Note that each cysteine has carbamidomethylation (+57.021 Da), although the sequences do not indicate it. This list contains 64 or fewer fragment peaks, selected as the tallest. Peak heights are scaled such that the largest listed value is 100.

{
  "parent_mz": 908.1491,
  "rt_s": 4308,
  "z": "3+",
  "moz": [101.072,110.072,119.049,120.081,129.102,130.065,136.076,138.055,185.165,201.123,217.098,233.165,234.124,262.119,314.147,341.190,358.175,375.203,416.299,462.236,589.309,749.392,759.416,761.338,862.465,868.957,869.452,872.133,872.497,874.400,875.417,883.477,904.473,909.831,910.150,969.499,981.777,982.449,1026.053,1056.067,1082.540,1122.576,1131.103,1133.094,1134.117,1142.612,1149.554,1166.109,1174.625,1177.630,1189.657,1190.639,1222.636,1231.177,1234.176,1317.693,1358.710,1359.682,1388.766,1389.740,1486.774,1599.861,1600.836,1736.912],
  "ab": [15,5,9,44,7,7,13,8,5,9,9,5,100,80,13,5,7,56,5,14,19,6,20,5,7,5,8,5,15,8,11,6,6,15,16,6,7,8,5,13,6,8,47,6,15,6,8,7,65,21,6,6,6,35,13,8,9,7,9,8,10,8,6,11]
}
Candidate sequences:
1. NFISPNITVHLQSENGVLGLGPYPR - strong, 90%
Modifications: none
Formula: C123H192N34O36
Calculated monoisotopic mass: 2721.4238 Da
Explained intensity: 65%
Protein match: Succinyl-CoA:3-ketoacid coenzyme A transferase 1, mitochondrial (OXCT1, P55809)
Protein positions: 331-355
Observed mass: 2721.425 Da
Annotation: 234.124 [a2]; 262.119 [b2]; 1174.625 [y22^2]; 375.203 [b3]; 1131.103 [y21^2]; 120.081 [imm F]; 1231.177 [y23^2]; 759.416 [y7]; 589.309 [y5]; 101.072 [imm Q]; 872.497 [y8]; 462.236 [b4]; 136.076 [imm Y]; 1736.912 [y16]; 1486.774 [y14]; 201.123 [internal IS]; 1358.710 [y13]; 1599.861 [y15]; 869.452 [b8-H2O]; 1166.109 [y22-NH3^2]; 358.175 [b3-NH3]; 1222.636 [y23-NH3^2]; 969.499 [b9-NH3]; 110.072 [imm H]; 868.957 [y16^2]

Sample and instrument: The sample comes from Homo sapiens. Recorded for this sample: strain: Jurkat; extract: K-GG peptide immunoprecipitation; method: SILAC triple labelling (light/medium/heavy), basic reversed-phase fractionation; fraction: basic reversed-phase fraction 6. The data were collected using HCD fragmentation.